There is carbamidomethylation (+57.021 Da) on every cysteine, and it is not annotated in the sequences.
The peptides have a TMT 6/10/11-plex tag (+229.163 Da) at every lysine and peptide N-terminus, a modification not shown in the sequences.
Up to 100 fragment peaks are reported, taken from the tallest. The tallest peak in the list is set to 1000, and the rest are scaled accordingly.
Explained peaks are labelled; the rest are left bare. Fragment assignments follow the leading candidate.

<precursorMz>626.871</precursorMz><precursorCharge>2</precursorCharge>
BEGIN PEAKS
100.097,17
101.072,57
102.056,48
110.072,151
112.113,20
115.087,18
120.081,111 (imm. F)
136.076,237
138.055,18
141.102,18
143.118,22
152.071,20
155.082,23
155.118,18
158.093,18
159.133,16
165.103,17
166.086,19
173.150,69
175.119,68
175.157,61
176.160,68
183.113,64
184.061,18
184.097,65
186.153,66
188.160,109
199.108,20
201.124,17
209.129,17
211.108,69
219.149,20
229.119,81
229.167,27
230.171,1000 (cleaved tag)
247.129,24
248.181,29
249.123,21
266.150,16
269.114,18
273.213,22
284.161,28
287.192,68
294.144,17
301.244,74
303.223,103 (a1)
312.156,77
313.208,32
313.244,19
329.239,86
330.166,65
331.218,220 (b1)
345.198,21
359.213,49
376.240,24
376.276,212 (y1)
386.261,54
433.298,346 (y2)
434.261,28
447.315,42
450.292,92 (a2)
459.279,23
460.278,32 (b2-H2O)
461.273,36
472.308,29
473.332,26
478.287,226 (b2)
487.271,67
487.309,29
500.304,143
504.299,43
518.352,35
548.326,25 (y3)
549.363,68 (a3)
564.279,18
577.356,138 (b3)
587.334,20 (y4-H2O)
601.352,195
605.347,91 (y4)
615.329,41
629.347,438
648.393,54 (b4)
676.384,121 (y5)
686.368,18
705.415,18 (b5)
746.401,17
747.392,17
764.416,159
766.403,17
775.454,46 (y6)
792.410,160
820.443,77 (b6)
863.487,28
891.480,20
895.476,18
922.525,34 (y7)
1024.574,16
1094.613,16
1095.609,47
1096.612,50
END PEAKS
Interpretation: TFVAGDGK
Estimated probability: 99%
Theoretical neutral mass: 1251.7229 Da
Bonds covered: 7 of 7
Source protein: Glia-derived nexin (Serpine2, Q07235)
Protein's organism: Mus musculus
Residues whose order the peaks leave open: none

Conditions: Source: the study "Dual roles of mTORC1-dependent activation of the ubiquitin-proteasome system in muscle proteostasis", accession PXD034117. The biological material was derived from Mus musculus. The sample: material: skeletal muscle. The digesting enzyme was trypsin. Data were collected on Q Exactive HF.